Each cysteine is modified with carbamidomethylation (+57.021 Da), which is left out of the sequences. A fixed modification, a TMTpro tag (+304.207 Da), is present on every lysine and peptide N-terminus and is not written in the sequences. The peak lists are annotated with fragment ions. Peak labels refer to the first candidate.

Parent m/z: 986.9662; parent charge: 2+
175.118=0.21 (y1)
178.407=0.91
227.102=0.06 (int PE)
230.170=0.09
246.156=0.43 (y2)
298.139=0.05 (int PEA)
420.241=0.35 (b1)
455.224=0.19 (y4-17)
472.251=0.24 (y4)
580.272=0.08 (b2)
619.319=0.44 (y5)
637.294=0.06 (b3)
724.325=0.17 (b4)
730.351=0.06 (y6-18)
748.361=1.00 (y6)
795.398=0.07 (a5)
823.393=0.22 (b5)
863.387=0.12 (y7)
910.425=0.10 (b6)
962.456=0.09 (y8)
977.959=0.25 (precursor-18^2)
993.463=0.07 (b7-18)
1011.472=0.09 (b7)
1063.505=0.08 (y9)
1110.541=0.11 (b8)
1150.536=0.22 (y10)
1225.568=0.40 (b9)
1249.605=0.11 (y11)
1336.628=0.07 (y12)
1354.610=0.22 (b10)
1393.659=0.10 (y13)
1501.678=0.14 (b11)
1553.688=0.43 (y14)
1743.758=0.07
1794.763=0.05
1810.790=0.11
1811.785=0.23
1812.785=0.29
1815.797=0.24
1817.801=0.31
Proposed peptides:
- DCGSVSTVDEFPEAR: 0.99
Calculated monoisotopic mass: 1971.9169 Da; Precursor error: +0.5 ppm; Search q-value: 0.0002; From protein: OTU domain-containing protein 4 (OTUD4, Q01804); Residues: 902-916; Species: Homo sapiens

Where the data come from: The material is from Homo sapiens. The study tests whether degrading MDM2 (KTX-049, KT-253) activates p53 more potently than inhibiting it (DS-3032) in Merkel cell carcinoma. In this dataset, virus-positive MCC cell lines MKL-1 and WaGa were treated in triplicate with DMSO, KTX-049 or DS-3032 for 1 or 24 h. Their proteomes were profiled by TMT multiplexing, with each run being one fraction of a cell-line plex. Proteolysis: trypsin. Fragment spectra were generated by HCD and measured on Orbitrap Fusion Lumos.